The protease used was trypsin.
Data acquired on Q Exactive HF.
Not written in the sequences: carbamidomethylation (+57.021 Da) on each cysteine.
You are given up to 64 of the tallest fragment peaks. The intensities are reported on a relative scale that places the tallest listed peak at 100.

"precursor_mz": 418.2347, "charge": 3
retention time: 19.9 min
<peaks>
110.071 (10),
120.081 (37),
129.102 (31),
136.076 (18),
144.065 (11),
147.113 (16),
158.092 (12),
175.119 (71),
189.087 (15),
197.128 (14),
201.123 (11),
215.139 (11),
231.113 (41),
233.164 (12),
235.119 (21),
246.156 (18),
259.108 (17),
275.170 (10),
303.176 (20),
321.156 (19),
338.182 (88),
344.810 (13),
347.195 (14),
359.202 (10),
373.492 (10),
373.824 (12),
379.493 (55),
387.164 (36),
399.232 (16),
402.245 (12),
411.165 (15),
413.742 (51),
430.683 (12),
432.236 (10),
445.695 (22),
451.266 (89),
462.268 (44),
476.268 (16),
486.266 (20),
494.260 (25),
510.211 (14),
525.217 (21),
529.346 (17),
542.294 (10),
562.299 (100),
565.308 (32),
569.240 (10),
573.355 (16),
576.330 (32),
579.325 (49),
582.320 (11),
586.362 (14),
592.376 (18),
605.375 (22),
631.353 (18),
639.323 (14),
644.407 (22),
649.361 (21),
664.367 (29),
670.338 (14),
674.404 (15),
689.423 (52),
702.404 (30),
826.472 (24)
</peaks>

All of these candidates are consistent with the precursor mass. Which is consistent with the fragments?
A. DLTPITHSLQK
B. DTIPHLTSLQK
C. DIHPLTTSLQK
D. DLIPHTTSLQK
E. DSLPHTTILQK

Chosen: B (DTIPHLTSLQK).

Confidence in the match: 99%
Explained peaks: H immonium 110.071, y1-H2O 129.102, y1 147.113, a2 189.087, y2 275.170, y7^2 413.742, y8^2 462.268, y5 576.330, y6 689.423, y7 826.472